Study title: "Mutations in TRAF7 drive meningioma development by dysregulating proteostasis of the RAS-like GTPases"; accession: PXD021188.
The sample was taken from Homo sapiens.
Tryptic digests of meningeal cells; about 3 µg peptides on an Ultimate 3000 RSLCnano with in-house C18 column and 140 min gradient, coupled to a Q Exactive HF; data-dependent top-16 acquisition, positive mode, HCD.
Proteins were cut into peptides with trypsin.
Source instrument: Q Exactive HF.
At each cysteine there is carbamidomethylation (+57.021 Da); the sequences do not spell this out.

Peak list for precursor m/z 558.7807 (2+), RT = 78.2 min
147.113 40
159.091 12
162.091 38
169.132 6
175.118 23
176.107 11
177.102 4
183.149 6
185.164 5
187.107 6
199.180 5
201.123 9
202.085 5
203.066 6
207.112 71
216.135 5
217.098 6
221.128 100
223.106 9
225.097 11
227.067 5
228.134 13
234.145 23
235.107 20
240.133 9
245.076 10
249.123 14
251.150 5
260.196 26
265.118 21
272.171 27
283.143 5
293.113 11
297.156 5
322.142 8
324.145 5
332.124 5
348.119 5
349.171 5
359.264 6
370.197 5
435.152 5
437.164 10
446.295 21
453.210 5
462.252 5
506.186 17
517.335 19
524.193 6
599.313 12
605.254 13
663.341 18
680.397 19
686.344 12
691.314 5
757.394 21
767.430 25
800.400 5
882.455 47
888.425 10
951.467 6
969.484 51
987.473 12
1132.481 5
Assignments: y1 = 147.113, a2 = 207.112, b2-18 = 217.098, b2 = 235.107, y2 = 260.196, a3 = 322.142, b3-18 = 332.124, y3 = 359.264, b4 = 437.164, y4 = 446.295, y5 = 517.335, y6 = 680.397, y7 = 767.430, y8 = 882.455, y9-18 = 951.467, y9 = 969.484
Leading candidate: FSDSYASVIK
Conf.: very strong, 99%
Formula: C51H77N11O17; Calculated monoisotopic mass: 1115.5499 Da; Error: -2.7 ppm; Matched intensity: 40%; Cleavages seen: 9 of 9; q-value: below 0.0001; Organism: Homo sapiens; Observed mass: 1115.547 Da